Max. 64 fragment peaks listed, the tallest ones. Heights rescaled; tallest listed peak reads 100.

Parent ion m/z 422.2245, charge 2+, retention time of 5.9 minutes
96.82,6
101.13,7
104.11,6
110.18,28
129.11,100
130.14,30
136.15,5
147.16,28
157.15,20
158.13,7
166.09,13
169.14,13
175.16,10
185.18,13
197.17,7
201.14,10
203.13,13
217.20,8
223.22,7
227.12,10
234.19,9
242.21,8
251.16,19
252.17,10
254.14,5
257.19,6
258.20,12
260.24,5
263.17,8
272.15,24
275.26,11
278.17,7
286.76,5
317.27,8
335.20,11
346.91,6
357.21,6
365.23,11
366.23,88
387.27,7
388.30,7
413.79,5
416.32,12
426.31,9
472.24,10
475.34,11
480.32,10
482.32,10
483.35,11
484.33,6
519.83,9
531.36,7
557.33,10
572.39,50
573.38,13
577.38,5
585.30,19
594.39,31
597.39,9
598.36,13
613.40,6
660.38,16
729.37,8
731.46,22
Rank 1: MVELSHK 90%
Modified residues: none | Formula: C36H62N10O11S | Theoretical neutral mass: 842.4320 Da | Mass error: +2.9 ppm | Explained intensity: 19% | Cleavages seen: 2 of 6 | Measured neutral mass: 842.434 Da
Fragment annotation: imm. H at 110.18 | y1-H2O at 129.11 | y1 at 147.16 | a2 at 203.13 | y5 at 613.40

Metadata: Taxon: Nitrosopumilus maritimus SCM1. Enzyme used for proteolysis: trypsin. Spectrometer: Orbitrap Fusion. Fragment masses are of low resolution, good to about 0.5 m/z.